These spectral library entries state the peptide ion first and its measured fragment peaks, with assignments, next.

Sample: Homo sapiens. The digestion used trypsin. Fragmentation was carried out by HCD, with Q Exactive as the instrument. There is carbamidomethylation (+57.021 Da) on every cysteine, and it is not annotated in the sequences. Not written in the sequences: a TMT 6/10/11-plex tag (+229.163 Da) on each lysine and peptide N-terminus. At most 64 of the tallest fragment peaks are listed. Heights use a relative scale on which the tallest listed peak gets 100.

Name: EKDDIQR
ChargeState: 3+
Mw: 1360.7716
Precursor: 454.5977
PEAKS
133.043 5 / 136.076 2 / 156.123 6 / 158.093 12 = y(1)-NH3 /
173.150 3 / 175.119 55 = y(1) / 186.153 6 / 230.171 47 = tag ion /
248.181 22 / 268.141 2 / 269.125 3 / 272.193 2 /
286.151 7 = y(2)-NH3 / 303.178 5 = y(2) / 304.162 11 / 311.698 13 /
331.219 7 = a(1) / 358.740 3 = b(2)(2+) / 359.214 11 = b(1) / 376.277 21 /
380.261 2 / 396.209 2 / 408.743 3 / 416.261 43 = y(3) /
416.754 7 / 422.742 9 / 437.775 6 / 438.753 5 /
441.718 6 / 448.925 2 = p-NH3(3+) / 472.299 6 / 473.266 10 /
473.767 100 = b(4)(2+) / 489.361 2 / 502.292 3 = y(6)(2+) / 505.319 5 /
530.308 16 = b(5)(2+) / 531.291 14 = y(4) / 538.823 5 / 541.318 5 /
549.283 5 / 561.355 3 / 566.813 6 / 573.348 6 /
580.342 3 / 594.338 7 = b(6)(2+) / 595.323 14 / 602.833 2 /
603.337 10 / 603.836 53 / 633.345 2 / 676.383 10 /
719.426 2 / 750.362 8 / 752.374 3 / 753.368 9 /
790.407 5 / 791.410 27 / 904.498 5 / 946.526 2 = b(4) /
1034.520 5 / 1050.559 5 / 1051.546 22 / 1080.551 3
$$$$
Confidence: probable
Other possibilities: EKDDLQR (unlikely)

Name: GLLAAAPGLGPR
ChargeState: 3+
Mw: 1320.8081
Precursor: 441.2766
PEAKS
120.081 3 / 140.082 1 / 155.081 15 = internal PG / 158.092 3 = y(1)-NH3 /
175.119 8 = y(1) / 212.139 5 / 215.114 1 / 230.170 14 = tag ion /
240.170 3 / 248.180 6 / 255.145 10 = y(2)-NH3 / 259.196 1 = a(1) /
268.165 6 = internal PGL / 269.160 2 / 272.171 3 = y(2) / 287.191 9 = b(1) /
295.140 2 / 297.192 1 / 298.679 23 = y(6)(2+) / 312.167 14 = y(3)-NH3 /
325.186 4 = internal PGLG / 329.193 13 = y(3) / 365.239 1 / 372.280 16 = a(2) /
376.276 1 / 384.013 1 / 400.275 36 = b(2) / 425.250 1 = y(4)-NH3 /
439.266 3 / 447.313 1 / 464.263 3 / 482.273 4 = y(5)-NH3 /
485.364 10 = a(3) / 499.298 56 = y(5) / 513.359 65 = b(3) / 534.303 1 /
536.317 1 / 556.401 8 = a(4) / 578.342 1 / 579.325 6 = y(6)-NH3 /
583.395 4 / 584.396 100 = b(4) / 596.351 71 = y(6) / 596.400 1 /
627.438 7 = a(5) / 635.192 1 / 654.434 1 / 655.433 51 = b(5) /
667.389 4 = y(7) / 698.477 1 = a(6) / 726.472 7 = b(6) / 738.426 6 = y(8) /
739.912 1
$$$$
Confidence: confident